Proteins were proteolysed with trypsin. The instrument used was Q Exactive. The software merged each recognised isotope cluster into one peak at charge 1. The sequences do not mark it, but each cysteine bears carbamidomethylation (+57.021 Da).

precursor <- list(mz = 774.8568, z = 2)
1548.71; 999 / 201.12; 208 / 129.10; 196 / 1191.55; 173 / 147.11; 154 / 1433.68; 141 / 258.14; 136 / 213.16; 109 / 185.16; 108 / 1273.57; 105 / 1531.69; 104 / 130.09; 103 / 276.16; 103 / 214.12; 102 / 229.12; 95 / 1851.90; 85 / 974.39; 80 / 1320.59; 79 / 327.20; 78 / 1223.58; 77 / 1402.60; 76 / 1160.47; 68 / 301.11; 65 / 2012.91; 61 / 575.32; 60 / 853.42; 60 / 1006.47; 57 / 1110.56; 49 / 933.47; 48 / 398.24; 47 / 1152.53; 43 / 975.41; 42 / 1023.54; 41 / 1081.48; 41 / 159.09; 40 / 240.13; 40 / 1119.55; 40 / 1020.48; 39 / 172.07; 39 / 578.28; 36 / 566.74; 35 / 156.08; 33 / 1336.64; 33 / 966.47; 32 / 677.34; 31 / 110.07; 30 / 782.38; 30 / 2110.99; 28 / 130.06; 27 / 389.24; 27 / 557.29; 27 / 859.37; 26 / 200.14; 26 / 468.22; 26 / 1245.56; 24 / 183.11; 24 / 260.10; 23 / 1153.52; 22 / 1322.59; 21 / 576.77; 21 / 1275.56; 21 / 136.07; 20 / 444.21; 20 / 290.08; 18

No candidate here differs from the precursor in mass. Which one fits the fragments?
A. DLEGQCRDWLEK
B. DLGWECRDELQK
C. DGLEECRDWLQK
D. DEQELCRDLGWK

A = DLEGQCRDWLEK. Looking at matched b and y ions, we get 14 for A, 5 for B, 3 for C and 3 for D.

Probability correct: 0.99
Interpreted peaks: y1-H2O at 129.10 | y1-NH3 at 130.09 | y1 at 147.11 | imm W at 159.09 | a2 at 201.12 | b2 at 229.12 | y2-H2O at 258.14 | y2 at 276.16 | y3 at 389.24 | y4 at 575.32 | b7 at 859.37 | b8 at 974.39 | y7 at 1006.47 | b9 at 1160.47 | y9 at 1191.55 | a10 at 1245.56 | b10 at 1273.57 | y10 at 1320.59 | b11 at 1402.60 | y11 at 1433.68 | prec at 1548.71